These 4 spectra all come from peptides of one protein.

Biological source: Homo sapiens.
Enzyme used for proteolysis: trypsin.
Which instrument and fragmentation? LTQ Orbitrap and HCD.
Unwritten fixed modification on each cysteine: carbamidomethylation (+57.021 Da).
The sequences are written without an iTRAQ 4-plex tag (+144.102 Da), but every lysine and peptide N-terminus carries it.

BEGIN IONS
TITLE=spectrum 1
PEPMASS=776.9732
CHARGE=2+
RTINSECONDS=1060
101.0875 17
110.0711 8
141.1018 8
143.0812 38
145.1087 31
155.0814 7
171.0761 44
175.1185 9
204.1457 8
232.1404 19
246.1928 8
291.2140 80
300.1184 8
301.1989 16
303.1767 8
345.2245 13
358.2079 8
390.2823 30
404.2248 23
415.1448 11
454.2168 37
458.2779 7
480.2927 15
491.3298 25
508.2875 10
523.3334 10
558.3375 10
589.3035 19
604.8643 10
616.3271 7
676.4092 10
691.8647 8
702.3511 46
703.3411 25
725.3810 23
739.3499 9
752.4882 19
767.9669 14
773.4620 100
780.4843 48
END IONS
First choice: SIYKPGQTVK
P(correct): 99%
Fragment ions: cleaved tag at 145.1087; internal PG at 155.0814; a1 at 204.1457; b1 at 232.1404; y1 at 291.2140; b2 at 345.2245; y2 at 390.2823; a3 at 480.2927; y3 at 491.3298; b3 at 508.2875; y7++ at 523.3334; y8++ at 604.8643; y5 at 676.4092; a4 at 752.4882; precursor-H2O++ at 767.9669; y6 at 773.4620; b4 at 780.4843

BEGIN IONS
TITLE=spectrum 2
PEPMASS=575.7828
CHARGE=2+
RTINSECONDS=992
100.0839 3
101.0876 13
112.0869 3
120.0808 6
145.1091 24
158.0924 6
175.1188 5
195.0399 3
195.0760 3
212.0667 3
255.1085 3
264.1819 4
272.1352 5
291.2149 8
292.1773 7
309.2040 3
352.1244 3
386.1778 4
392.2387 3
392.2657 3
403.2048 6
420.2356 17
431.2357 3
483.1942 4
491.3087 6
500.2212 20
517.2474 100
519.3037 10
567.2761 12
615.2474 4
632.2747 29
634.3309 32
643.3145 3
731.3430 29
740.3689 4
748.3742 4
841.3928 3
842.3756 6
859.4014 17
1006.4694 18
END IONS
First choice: FQVDNNNR
P(correct): 90%
Fragment ions: immonium R-NH3 at 112.0869; immonium F at 120.0808; cleaved tag at 145.1091; y1-NH3 at 158.0924; y1 at 175.1188; a1 at 264.1819; y2-NH3 at 272.1352; b1 at 292.1773; y3-NH3 at 386.1778; a2 at 392.2387; y3 at 403.2048; b2 at 420.2356; a3 at 491.3087; y4-NH3 at 500.2212; y4 at 517.2474; b3 at 519.3037; precursor-NH3++ at 567.2761; y5-NH3 at 615.2474; y5 at 632.2747; b4 at 634.3309; y6 at 731.3430; b5 at 748.3742; y7-H2O at 841.3928; y7-NH3 at 842.3756; y7 at 859.4014

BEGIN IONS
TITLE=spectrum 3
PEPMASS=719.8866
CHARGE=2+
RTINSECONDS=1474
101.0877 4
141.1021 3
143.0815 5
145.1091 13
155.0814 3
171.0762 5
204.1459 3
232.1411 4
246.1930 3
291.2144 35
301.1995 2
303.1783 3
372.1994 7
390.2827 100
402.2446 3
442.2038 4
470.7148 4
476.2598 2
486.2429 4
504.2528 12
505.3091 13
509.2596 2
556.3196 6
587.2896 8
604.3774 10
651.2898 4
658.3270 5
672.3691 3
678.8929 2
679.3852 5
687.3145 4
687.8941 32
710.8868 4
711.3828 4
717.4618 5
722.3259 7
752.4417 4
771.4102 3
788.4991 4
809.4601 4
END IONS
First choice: SASNM[Oxidation]AIVDVK
P(correct): 90%
Fragment ions: cleaved tag at 145.1091; a1 at 204.1459; b1 at 232.1411; y1 at 291.2144; b2 at 303.1783; b3-H2O at 372.1994; y2 at 390.2827; a4 at 476.2598; b4-H2O at 486.2429; b4 at 504.2528; y3 at 505.3091; b5-CH4SO at 587.2896; y4 at 604.3774; b5 at 651.2898; b6-CH4SO at 658.3270; precursor-CH4SO++ at 687.8941; precursor-H2O++ at 710.8868; precursor-NH3++ at 711.3828; y5 at 717.4618; b6 at 722.3259; b7-CH4SO at 771.4102; y6 at 788.4991

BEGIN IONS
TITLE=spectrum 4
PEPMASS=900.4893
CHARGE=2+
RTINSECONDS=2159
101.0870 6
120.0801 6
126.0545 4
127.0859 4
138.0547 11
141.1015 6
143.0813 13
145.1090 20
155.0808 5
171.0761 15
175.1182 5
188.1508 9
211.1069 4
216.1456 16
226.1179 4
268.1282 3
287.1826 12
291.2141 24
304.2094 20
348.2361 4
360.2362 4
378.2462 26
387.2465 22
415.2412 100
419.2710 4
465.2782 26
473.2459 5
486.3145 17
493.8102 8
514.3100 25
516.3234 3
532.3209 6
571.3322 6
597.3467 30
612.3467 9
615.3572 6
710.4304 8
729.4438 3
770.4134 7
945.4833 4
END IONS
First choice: AAQVTIQSSGTFSSK
P(correct): 99%
Fragment ions: immonium F at 120.0801; cleaved tag at 145.1090; a1 at 188.1508; b1 at 216.1456; b2 at 287.1826; y1 at 291.2141; y2-H2O at 360.2362; y2 at 378.2462; a3 at 387.2465; b3 at 415.2412; y3 at 465.2782; a4 at 486.3145; b4 at 514.3100; b5-H2O at 597.3467; y4 at 612.3467; b5 at 615.3572; b6-H2O at 710.4304; y6 at 770.4134

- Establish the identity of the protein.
  Alpha-2-macroglobulin (A2M, P01023).

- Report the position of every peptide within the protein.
  SIYKPGQTVK (136-145), AAQVTIQSSGTFSSK (1275-1289), FQVDNNNR (1290-1297), SASNMAIVDVK (1374-1384).

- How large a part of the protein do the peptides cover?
  Residue count: 44 covered of 1474 total (3%).